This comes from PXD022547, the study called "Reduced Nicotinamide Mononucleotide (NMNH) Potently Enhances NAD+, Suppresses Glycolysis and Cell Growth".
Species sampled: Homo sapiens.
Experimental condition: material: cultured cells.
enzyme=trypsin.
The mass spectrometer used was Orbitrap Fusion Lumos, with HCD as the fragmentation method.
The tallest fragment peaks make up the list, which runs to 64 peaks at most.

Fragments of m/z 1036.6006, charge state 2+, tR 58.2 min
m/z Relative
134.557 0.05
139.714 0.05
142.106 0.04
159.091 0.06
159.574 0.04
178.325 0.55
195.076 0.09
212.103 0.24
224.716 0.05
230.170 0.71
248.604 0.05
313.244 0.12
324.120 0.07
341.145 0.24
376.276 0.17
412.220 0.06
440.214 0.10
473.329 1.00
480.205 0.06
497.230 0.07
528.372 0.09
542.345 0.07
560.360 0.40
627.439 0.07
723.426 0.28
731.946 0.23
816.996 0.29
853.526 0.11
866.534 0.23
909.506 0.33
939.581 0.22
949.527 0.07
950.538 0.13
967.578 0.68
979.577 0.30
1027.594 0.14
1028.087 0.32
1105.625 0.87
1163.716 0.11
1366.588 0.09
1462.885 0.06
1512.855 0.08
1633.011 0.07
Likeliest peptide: NPEVGLK(tmt)PVWYSPK(tmt)
Probability correct: 0.99
PTMs: a TMT 6/10/11-plex tag on K7 and a TMT 6/10/11-plex tag on K14 | Elemental formula: C93[13C]8H156N20[15N]2O24 | Calculated mass: 2071.1872 Da | Mass error: -0.3 ppm | Share of listed intensity explained: 83% | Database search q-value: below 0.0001 | Protein's organism: Homo sapiens | Precursor neutral mass: 2071.187 Da
Labelled peaks:
159.091  imm. W
195.076  b2-NH3+
212.103  b2+
230.170  cleaved tag
324.120  b3-NH3+
341.145  b3+
376.276  y1+
412.220  a4+
440.214  b4+
473.329  y2+
480.205  b5-NH3+
497.230  b5+
528.372  int(GLK(tmt))
542.345  y3-H2O+
560.360  y3+
627.439  int(VGLK(tmt))
723.426  y4+
731.946  y8++
816.996  y10++
866.534  y11++
909.506  y5+
939.581  a7+
967.578  b7+
979.577  y13++
1027.594  precursor-H2O++
1028.087  precursor-NH3++
1105.625  y7+
1462.885  y8+
1512.855  b11+